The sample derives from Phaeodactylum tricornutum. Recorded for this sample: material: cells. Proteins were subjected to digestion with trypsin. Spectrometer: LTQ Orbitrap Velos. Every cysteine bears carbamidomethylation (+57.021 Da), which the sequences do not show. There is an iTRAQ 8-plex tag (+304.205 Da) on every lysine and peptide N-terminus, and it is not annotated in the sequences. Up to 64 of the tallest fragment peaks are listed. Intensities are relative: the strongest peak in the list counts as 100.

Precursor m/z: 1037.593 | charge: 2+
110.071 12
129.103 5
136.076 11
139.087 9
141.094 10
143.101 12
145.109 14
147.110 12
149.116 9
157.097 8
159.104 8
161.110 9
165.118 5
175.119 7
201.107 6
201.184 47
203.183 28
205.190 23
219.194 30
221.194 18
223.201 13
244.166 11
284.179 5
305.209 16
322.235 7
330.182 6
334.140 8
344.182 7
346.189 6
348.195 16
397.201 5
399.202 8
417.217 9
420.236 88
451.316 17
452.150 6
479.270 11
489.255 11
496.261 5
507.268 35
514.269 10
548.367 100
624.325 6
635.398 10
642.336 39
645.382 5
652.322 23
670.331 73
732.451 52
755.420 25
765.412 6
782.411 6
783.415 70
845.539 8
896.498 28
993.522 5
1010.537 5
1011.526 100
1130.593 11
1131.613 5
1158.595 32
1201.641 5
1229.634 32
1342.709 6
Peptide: DSYLLDFALPSPK
Confidence: 99%
Could also be: -
Mods: only the fixed ones
Calculated monoisotopic mass: 2073.1608 Da
Explained intensity: 66%
Source protein: Nitrate reductase (Q5EZ46)
Location: 653-665
Precursor neutral mass: 2073.171 Da
Residues the ladder does not order: none
Fragment ions: {"immonium Y": 136.076, "cleaved tag": 305.209, "int. DFA": 334.140, "b1": 420.236, "y1": 451.316, "a2": 479.270, "b2-H2O": 489.255, "b2": 507.268, "y2": 548.367, "y3": 635.398, "a3": 642.336, "b3-H2O": 652.322, "b3": 670.331, "y4": 732.451, "a4": 755.420, "b4-H2O": 765.412, "b4": 783.415, "y5": 845.539, "b5": 896.498, "b6-H2O": 993.522, "b6": 1011.526, "a7": 1130.593, "b7": 1158.595, "a8": 1201.641, "b8": 1229.634, "b9": 1342.709}